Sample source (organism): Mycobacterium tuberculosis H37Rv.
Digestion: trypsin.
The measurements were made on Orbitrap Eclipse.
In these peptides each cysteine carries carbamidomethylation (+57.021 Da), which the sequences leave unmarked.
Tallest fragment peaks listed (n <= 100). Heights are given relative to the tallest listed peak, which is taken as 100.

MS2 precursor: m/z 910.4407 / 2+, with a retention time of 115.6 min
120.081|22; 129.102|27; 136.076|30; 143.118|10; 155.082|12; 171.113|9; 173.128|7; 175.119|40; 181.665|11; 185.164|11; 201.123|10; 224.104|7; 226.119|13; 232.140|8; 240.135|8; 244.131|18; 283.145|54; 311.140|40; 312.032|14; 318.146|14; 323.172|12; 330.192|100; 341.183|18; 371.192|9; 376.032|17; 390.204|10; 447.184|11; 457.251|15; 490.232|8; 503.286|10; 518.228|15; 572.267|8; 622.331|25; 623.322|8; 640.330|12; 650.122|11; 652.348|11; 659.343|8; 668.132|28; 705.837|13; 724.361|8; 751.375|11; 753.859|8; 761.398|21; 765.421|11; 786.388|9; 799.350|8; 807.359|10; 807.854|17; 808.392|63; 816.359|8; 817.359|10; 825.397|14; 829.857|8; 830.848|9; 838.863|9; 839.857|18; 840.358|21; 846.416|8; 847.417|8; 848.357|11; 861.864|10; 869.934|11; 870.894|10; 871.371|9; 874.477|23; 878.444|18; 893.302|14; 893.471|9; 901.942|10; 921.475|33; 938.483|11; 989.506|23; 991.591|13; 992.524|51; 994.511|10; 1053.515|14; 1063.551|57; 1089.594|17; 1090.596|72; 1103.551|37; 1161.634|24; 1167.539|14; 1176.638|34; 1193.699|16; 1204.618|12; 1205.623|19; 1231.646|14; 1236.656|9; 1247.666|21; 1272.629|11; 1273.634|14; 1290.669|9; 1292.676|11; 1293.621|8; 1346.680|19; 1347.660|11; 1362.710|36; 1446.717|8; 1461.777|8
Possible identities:
#1 YFVDKNDLTTAVM(ox)MR (confidence 55%)
#2 YFVDKNDLTTAVMM(ox)R (confidence 40%)
The fragments leave the site open.
Source protein: Uncharacterized HTH-type transcriptional regulator Rv0472c (Rv0472c, P9WMD9)
Measured neutral mass: 1818.867 Da
Fragment ions (first sequence): 120.081 imm. F, 136.076 imm. Y, 175.119 y1, 283.145 a2, 311.140 b2, 705.837 y12^2, 724.361 y6, 761.398 y7-CH4SO, 825.397 y7, 878.444 parent-CH4SO^2, 901.942 parent-NH3^2, 938.483 y8, 989.506 y9-CH4SO, 1053.515 y9, 1103.551 y10-CH4SO, 1167.539 y10, 1231.646 y11-CH4SO, 1346.680 y12-CH4SO